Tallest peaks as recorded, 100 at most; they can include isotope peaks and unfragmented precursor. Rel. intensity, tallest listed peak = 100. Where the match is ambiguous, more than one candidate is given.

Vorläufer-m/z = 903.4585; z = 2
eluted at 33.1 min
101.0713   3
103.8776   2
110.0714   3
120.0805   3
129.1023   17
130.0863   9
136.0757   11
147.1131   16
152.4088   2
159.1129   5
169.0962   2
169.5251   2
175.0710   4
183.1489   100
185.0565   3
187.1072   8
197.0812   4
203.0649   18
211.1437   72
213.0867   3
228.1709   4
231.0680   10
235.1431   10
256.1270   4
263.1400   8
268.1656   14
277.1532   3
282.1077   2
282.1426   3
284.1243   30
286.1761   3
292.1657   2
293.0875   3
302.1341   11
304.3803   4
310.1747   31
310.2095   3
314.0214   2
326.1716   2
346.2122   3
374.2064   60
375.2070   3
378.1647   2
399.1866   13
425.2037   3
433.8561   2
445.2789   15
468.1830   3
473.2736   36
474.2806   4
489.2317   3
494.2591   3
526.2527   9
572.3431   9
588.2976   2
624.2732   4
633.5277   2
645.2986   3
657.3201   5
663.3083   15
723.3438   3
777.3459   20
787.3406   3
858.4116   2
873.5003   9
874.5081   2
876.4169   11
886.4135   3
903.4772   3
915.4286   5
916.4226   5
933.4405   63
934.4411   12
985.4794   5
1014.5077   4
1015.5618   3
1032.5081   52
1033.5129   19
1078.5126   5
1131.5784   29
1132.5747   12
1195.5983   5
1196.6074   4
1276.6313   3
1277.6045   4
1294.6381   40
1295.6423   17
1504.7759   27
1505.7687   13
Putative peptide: DSVPIYVVGVNHSEYK, 0.99
Mods: none | Mass error: +1.6 ppm | Bond coverage: 13 of 15 | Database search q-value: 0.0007 | Source protein: Glyceraldehyde-3-phosphate dehydrogenase (PCOR1329_LOCUS39799, A0ABN9TLY5) | Precursor neutral mass: 1804.902 Da | Residues whose order the peaks leave open: D1-S2, S13-E14
Interpreted peaks: 147.1131 = y1, 310.1747 = y2, 526.2527 = y4, 663.3083 = y5, 777.3459 = y6, 876.4169 = y7, 933.4405 = y8, 1032.5081 = y9, 1131.5784 = y10, 1294.6381 = y11, 1504.7759 = y13, 203.0649 = b2, 302.1341 = b3, 399.1866 = b4, 129.1023 = y1-H2O, 130.0863 = y1-NH3, 292.1657 = y2-H2O, 645.2986 = y5-H2O, 858.4116 = y7-H2O, 915.4286 = y8-H2O, 1014.5077 = y9-H2O, 1276.6313 = y11-H2O, 1277.6045 = y11-NH3, 185.0565 = b2-H2O, 284.1243 = b3-H2O, 494.2591 = b5-H2O, 657.3201 = b6-H2O, 175.0710 = a2, 159.1129 = int SV-CO, 169.0962 = int SV-H2O, 183.1489 = int PI-CO, 187.1072 = int SV, 211.1437 = int PI, 235.1431 = int YV-CO, 263.1400 = int YV, 277.1532 = int IY, 310.2095 = int VPI, 374.2064 = int PIY, 468.1830 = int NHSE, 473.2736 = int VPIY, 572.3431 = int PIYVV, 110.0714 = Imm-H, 136.0757 = Imm-Y, 375.2070 = int PIY+i, 474.2806 = int VPIY+i, 934.4411 = y8+i, 1033.5129 = y9+i, 1132.5747 = y10+i, 1295.6423 = y11+i, 1505.7687 = y13+i

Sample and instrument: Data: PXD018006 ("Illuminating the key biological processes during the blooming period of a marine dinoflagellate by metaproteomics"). Sample: Prorocentrum donghaiense. Experimental condition: material: cells (field phytoplankton); setting: coastal sea, dinoflagellate bloom area; extract: tryptic peptides, high-pH reversed-phase fraction. Digestion enzyme: trypsin. MS2 spectra: HCD, acquired on Q Exactive HF.